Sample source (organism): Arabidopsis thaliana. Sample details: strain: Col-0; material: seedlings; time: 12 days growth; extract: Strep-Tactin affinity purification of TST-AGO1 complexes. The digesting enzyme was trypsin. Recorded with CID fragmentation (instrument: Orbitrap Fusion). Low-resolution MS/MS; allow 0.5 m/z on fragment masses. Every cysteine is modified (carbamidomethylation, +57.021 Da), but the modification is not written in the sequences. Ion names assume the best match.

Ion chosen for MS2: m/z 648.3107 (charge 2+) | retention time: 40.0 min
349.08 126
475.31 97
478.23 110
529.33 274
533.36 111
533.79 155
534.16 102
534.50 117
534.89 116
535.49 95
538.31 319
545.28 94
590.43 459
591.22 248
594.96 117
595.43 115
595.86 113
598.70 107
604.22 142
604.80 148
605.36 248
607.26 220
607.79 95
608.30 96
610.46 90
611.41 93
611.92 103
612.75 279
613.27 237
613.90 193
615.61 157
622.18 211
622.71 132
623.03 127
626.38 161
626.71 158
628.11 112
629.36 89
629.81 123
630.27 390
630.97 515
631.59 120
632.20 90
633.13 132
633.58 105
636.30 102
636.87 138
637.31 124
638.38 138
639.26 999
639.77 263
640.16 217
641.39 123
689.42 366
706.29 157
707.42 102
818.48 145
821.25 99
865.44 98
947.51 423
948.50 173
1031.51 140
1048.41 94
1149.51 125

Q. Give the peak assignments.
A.
349.08,b3+
475.31,y4+
478.23,b4+
538.31,y9++
590.43,y5+
607.26,b5+
639.26,parent-H2O++
689.42,y6+
706.29,b6+
818.48,y7+
947.51,y8+
948.50,y8+ iso1
1031.51,b9-NH3+
1048.41,b9+
1149.51,b10+

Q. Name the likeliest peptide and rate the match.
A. GYQEEVDNITK (near certain)

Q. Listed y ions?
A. y4, y5, y6, y7, y8 and y9.

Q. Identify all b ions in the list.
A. b3, b4, b5, b6, b9 and b10.